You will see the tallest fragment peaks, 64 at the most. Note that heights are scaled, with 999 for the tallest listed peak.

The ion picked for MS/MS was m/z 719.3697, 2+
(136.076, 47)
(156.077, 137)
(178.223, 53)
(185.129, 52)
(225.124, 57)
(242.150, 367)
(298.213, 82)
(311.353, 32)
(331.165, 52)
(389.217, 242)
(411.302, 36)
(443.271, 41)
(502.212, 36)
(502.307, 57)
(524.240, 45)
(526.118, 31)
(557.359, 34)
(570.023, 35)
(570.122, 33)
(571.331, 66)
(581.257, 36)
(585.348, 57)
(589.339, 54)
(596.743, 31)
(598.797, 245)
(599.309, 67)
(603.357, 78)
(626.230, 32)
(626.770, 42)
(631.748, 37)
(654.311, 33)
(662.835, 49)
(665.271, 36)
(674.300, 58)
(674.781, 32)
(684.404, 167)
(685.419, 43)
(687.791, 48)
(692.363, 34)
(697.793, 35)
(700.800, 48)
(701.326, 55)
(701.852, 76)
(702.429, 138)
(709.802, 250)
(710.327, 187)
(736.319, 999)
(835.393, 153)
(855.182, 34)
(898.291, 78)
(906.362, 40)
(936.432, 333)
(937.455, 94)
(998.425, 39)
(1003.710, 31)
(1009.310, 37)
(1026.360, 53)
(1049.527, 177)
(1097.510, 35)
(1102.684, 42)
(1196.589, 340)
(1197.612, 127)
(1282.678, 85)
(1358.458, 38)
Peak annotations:
y1	156.077
b2-NH3	225.124
b2	242.150
b3	389.217
y4	502.212
b4	502.307
PHSC[Carbamidomethyl]V internal	581.257
b5-H2O	585.348
y10++	598.797
b5	603.357
y11-NH3++	654.311
y11++	662.835
b6-H2O	684.404
b6	702.429
y6	736.319
y7	835.393
y8	936.432
y9	1049.527
y10	1196.589
b11	1282.678
Matches:
#1 LQFLTVPHSC[Carbamidomethyl]VH - very high
Modifications: carbamidomethylation on C10; Precursor error: +1.0 ppm; Explained intensity: 61%; Bond coverage: 8 of 11; Precursor neutral mass: 1436.725 Da; Residues the ladder does not order: P7-H8, S9-V11

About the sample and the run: Recorded for this sample: run type: standard. Fragmentation | HCD. Sample: chemically synthesised peptides.